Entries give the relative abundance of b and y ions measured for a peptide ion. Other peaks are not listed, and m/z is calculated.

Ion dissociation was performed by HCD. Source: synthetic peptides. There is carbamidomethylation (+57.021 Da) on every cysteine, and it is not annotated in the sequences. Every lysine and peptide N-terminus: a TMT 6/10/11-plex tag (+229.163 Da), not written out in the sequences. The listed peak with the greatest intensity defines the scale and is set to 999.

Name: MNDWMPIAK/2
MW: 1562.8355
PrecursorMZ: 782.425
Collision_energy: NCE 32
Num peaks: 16
361.211 160 b_1
376.276 270 y_1
447.313 270 y_2
475.254 80 b_2
560.397 40 y_3
590.281 929 b_3
657.450 999 y_4
776.360 370 b_4
788.490 230 y_5
907.400 579 b_5
974.569 430 y_6
1004.453 40 b_6
1089.596 70 y_7
1117.537 110 b_7
1188.574 100 b_8
1203.639 120 y_8

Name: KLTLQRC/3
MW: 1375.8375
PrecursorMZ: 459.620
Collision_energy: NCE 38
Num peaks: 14
179.048 480 y_1
294.218 340 b_1 2+
335.150 70 y_2
350.760 230 b_2 2+
401.284 999 b_3 2+
457.826 739 b_4 2+
463.208 100 y_3
521.855 619 b_5 2+
576.292 140 y_4
587.428 30 b_1
677.340 180 y_5
790.424 180 y_6
801.560 30 b_3
914.644 20 b_4

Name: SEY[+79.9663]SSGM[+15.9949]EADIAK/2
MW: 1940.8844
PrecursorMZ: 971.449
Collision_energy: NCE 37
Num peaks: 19
317.202 320 b_1
376.276 839 y_1
446.245 450 b_2
447.313 659 y_2
560.397 999 y_3
675.424 260 y_4
689.274 180 b_3
746.461 260 y_5
776.307 110 b_4
863.339 80 b_5
875.504 150 y_6
920.360 110 b_6
1067.395 20 b_7
1166.592 20 y_9
1196.438 20 b_8
1267.475 20 b_9
1382.502 70 b_10
1495.586 20 b_11
1566.623 30 b_12

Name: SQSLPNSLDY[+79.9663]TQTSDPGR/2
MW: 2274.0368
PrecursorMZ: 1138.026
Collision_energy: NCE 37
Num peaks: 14
175.119 100 y_1
317.202 60 b_1
329.193 999 y_3
445.261 80 b_2
532.293 200 b_3
632.300 10 y_6
645.377 190 b_4
856.473 30 b_6
943.505 20 b_7
1056.589 10 b_8
1104.436 30 y_9
1171.616 30 b_9
1630.674 30 y_14
1946.858 10 b_15

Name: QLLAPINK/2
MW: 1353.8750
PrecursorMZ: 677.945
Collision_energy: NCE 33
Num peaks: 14
358.229 460 b_1
376.276 120 y_1
471.313 410 b_2
490.319 170 y_2
584.397 559 b_3
603.403 40 y_3
655.434 729 b_4
700.456 999 y_4
752.487 20 b_5
771.493 440 y_5
865.571 60 b_6
884.577 260 y_6
979.614 40 b_7
997.661 250 y_7

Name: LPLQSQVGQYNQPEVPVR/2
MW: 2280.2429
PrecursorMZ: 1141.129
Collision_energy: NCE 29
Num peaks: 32
175.119 110 y_1
343.254 999 b_1
371.240 320 y_3
440.307 50 b_2
470.309 210 y_4
553.391 110 b_3
599.351 20 y_5
681.450 170 b_4
696.404 340 y_6
768.482 80 b_5
824.462 70 y_7
896.540 140 b_6
921.479 20 y_16 2+
938.505 110 y_8
970.005 220 y_17 2+
995.609 180 b_7
1052.630 50 b_8
1101.569 140 y_9
1180.689 90 b_9
1229.627 50 y_10
1286.649 390 y_11
1343.752 60 b_10
1385.717 200 y_12
1457.795 60 b_11
1513.776 110 y_13
1585.854 130 b_12
1600.808 250 y_14
1728.866 90 y_15
1811.949 40 b_14
1841.950 30 y_16
1911.017 60 b_15
1939.003 699 y_17

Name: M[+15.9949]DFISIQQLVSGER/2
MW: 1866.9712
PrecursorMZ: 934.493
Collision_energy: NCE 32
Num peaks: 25
175.119 719 y_1
304.162 20 y_2
361.183 160 y_3
377.206 260 b_1
448.215 400 y_4
492.233 619 b_2
547.283 230 y_5
639.301 280 b_3
660.367 250 y_6
752.385 370 b_4
788.426 200 y_7
839.417 200 b_5
916.485 440 y_8
952.501 240 b_6
1029.569 280 y_9
1080.560 140 b_7
1116.601 999 y_10
1208.618 110 b_8
1229.685 380 y_11
1321.702 110 b_9
1376.753 939 y_12
1420.771 100 b_10
1491.780 390 y_13
1507.803 20 b_11
1693.867 40 b_13

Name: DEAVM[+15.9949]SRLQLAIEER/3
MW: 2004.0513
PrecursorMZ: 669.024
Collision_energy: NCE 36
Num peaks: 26
175.119 679 y_1
304.162 999 y_2
345.197 170 b_1
433.204 60 y_3
474.240 170 b_2
517.761 50 b_7 2+
545.277 280 b_3
546.288 130 y_4
564.330 170 y_9 2+
574.303 20 b_8 2+
607.846 120 y_10 2+
617.325 270 y_5
638.332 60 b_9 2+
644.345 370 b_4
694.874 80 b_10 2+
730.409 450 y_6
730.898 150 y_12 2+
766.417 30 y_13 2+
786.935 110 b_12 2+
791.381 50 b_5
830.938 50 y_14 2+
851.456 240 b_13 2+
858.468 180 y_7
878.413 20 b_6
915.977 110 b_14 2+
971.552 230 y_8

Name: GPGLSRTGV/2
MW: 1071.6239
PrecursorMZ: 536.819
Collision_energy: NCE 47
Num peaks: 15
118.086 140 y_1
175.108 270 y_2
276.155 100 y_3
287.192 509 b_1
384.244 70 b_2
399.245 190 b_6 2+
432.257 110 y_4
441.266 999 b_3
478.280 100 b_8 2+
519.289 100 y_5
554.350 699 b_4
632.373 40 y_6
641.382 260 b_5
689.394 90 y_7
786.447 140 y_8

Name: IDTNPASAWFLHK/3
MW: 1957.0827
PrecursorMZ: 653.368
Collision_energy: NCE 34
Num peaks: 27
257.171 500 y_2 2+
313.713 200 y_3 2+
343.254 50 b_1
376.276 599 y_1
387.247 190 y_4 2+
458.281 100 b_2
480.287 160 y_5 2+
513.335 999 y_2
515.805 70 y_6 2+
559.329 110 b_3
626.419 569 y_3
643.366 60 y_9 2+
673.372 699 b_4
750.912 20 y_11 2+
770.425 10 b_5
773.487 370 y_4
791.914 30 b_12 2+
808.425 20 y_12 2+
841.462 100 b_6
928.494 100 b_7
959.566 130 y_5
999.531 420 b_8
1030.604 40 y_6
1117.636 70 y_7
1185.610 70 b_9
1332.679 50 b_10
1445.763 30 b_11

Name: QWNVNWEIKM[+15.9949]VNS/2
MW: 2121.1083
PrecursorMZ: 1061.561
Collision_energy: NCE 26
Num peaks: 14
358.229 714 b_1
544.308 285 b_2
658.351 285 b_3
757.419 428 b_4
823.455 285 y_5
828.967 856 b_9 2+
871.462 285 b_5
902.484 428 b_10 2+
936.539 285 y_6
952.019 999 b_11 2+
1009.040 999 b_12 2+
1186.584 143 b_7
1299.668 143 b_8
1365.703 143 y_9